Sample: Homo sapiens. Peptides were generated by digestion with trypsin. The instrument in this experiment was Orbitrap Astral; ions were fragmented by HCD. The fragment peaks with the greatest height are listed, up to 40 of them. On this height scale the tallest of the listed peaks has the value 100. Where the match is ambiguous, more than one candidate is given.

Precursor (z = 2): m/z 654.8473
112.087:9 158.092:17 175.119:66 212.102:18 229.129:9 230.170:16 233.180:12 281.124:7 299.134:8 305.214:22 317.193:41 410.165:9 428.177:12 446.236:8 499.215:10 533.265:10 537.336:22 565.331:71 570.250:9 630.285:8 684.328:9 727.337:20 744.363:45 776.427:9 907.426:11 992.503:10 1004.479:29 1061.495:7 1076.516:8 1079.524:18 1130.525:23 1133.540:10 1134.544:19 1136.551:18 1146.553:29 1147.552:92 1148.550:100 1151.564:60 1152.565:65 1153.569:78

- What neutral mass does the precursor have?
  Take the m/z, subtract 1.00728, multiply what remains by 2, and you get 1307.680 Da.

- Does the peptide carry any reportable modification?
  Affirmative: a TMTpro tag on the N-terminus.

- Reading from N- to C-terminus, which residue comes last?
  Arginine, symbol R.

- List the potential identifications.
  (+304.21)-PYPNSEAAR
Est. probability: 0.99

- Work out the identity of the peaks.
  565.331  b2
175.119  y1
744.363  y7
317.193  y3
305.214  whole tag
537.336  a2
727.337  y7-NH3
158.092  y1-NH3
428.177  int. PNSE
907.426  y8
499.215  int. PNSEA
992.503  b6
533.265  y5
776.427  b4
570.250  int. PNSEAA
229.129  y2-NH3
112.087  immonium R-NH3
299.134  int. PNS
630.285  y6-NH3
446.236  y4
281.124  int. PNS-H2O